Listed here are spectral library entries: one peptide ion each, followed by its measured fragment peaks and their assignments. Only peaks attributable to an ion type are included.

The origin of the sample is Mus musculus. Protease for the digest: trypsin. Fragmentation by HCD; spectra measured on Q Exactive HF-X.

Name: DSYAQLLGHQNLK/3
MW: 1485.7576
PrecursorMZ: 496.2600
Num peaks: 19
129.102 49 y1-H2O+
130.086 22 y1-NH3+
136.076 100 imm Y
147.113 42 y1+
175.072 36 a2+
200.103 23 int(AQ)
203.066 12 b2+
313.188 9 int(AQL)
348.118 7 b3-H2O+
363.165 8 int(YAQ)
461.777 5 y8++
502.296 5 y4+
517.300 16 y9-NH3++
561.323 11 y10++
639.353 6 y5+
696.377 24 y6+
809.465 18 y7+
922.548 12 y8+
1033.570 2 y9-NH3+
Chance of being right: 0.99

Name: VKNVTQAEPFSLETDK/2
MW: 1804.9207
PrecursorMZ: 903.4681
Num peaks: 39
129.102 100 y1-H2O+
130.087 9 y1-NH3+
147.113 13 y1+
186.124 15 int(NV-CO)
211.144 5 b2-NH3+
214.119 14 int(NV)
228.171 38 b2+
262.139 12 y2+
325.186 8 b3-NH3+
342.213 37 b3+
363.187 25 y3+
413.287 11 a4+
424.254 8 b4-NH3+
441.283 20 b4+
492.230 17 y4+
524.318 5 b5-H2O+
542.331 8 b5+
574.286 6 int(PFSLE)
605.313 9 y5+
670.388 10 b6+
692.345 17 y6+
741.426 9 b7+
853.931 12 y15++
870.472 19 b8+
894.958 16 precursor-NH3++
936.466 82 y8+
1047.491 8 y9-H2O+
1065.509 25 y9+
1136.547 39 y10+
1247.574 16 y11-NH3+
1264.603 19 y11+
1314.710 4 b12+
1347.649 5 y12-H2O+
1365.655 57 y12+
1443.742 5 b13+
1464.726 14 y13+
1560.742 2 y14-H2O+
1561.734 4 y14-NH3+
1578.767 24 y14+
Chance of being right: 0.99